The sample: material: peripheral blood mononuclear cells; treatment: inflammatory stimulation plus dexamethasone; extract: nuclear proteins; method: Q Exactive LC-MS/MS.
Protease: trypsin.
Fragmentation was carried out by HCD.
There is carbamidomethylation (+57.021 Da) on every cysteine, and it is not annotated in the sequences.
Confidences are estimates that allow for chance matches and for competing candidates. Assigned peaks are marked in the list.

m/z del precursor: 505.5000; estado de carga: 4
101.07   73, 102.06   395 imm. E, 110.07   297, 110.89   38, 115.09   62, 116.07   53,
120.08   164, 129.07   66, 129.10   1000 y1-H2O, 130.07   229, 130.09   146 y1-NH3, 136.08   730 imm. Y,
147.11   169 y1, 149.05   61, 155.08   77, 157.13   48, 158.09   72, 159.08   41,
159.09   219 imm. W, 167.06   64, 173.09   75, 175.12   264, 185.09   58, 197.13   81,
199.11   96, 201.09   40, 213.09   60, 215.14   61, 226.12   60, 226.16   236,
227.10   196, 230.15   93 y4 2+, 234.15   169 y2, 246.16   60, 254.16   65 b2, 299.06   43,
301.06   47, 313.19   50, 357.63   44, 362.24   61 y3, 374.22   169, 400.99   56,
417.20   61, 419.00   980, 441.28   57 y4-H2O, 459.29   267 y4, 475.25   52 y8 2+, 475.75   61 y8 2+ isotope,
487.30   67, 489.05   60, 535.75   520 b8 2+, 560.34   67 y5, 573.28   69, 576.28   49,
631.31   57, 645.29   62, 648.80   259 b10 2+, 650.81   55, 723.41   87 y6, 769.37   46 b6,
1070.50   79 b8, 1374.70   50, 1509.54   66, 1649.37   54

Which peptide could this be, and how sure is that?
RPKEEEWDPEYTPKSK
Posterior probability: 99%
Competing matches: -

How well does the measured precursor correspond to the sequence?
The calculated m/z is 505.5009, so the error is -1.8 ppm.

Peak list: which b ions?
b2, b6, b8 and b10.

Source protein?
Bcl-2-associated transcription factor 1 (BCLAF1, Q9NYF8), residues 829 to 844.